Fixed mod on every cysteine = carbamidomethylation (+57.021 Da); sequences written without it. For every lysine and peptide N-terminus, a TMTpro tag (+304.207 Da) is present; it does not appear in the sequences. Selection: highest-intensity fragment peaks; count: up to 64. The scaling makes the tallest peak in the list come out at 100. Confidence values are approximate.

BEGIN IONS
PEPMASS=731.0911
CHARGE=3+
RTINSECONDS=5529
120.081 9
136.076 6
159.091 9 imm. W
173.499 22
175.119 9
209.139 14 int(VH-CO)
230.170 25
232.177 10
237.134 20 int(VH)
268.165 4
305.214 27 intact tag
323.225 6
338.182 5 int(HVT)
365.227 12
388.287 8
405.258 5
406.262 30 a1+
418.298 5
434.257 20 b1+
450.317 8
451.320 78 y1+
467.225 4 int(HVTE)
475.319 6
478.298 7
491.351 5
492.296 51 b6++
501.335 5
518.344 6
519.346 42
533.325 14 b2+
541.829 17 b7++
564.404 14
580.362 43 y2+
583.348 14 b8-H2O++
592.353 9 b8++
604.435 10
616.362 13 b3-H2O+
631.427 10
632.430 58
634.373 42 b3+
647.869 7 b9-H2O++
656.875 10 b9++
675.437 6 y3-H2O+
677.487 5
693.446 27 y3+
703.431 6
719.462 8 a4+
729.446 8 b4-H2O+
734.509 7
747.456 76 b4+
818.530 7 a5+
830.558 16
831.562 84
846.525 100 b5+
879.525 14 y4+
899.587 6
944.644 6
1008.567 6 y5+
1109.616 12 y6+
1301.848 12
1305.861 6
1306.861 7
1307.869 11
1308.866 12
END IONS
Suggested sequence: EVTLVHVTEWIEK
ID confidence: 99%
Mods: only the fixed ones
Monoisotopic mass: 2190.2546 Da
Matched intensity: 60%
Bonds covered: 12 of 12
Taxon: Rattus norvegicus
Order not fixed by the main ion series: none

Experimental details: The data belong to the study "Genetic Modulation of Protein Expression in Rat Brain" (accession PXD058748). In terms of species, the sample is from Rattus norvegicus. The sample: material: whole brain. Digestion was done with trypsin. Spectra were acquired by HCD fragmentation; the instrument was Orbitrap Fusion.